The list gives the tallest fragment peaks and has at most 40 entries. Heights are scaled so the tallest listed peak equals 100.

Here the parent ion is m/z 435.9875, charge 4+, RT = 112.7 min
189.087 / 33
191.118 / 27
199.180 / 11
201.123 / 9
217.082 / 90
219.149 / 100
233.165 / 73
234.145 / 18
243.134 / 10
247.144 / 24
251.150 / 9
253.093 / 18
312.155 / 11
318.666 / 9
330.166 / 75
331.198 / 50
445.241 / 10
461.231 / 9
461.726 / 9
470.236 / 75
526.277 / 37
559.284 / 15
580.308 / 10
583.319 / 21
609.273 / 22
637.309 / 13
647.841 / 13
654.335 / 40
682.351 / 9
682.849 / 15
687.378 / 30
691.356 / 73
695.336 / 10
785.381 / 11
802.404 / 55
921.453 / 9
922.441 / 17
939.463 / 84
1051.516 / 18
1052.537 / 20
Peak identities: 219.149 a2; 217.082 SE internal; 939.463 y8; 330.166 ISE internal; 470.236 y8(2+); 691.356 y12(2+); 802.404 y7; 331.198 y3; 189.087 SE-CO internal; 687.378 y6; 247.144 b2; 583.319 y10(2+); 234.145 y2; 253.093 HD internal; 922.441 y8-NH3; 559.284 y5; 682.849 y12-NH3(2+); 647.841 y11(2+); 785.381 y7-NH3; 312.155 ISE-H2O internal; 445.241 y4; 243.134 EL internal; 682.351 y12-H2O(2+); 921.453 y8-H2O; 461.726 y8-NH3(2+); 201.123 IS internal; 461.231 y8-H2O(2+); 251.150 IH internal
Best hit: VFISELIHDKNNPSK
Certainty: 0.99
Also possible: none
PTMs: none | Explained intensity: 76% | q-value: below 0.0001 | Source protein: Adenylylsulfate reductase, alpha subunit (apsA, Q8KE27) | Taxon: Chlorobaculum tepidum | Neutral mass: 1739.921 Da

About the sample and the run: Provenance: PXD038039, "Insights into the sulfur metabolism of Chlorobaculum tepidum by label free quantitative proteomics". Sample: Chlorobaculum tepidum TLS. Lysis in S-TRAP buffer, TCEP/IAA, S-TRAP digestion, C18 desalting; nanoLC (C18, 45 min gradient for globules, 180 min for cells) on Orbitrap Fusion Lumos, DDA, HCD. The sample: material: whole cell lysate; time: 40 hours post incubation. The peptides result from digestion with trypsin. Fragmentation technique: HCD.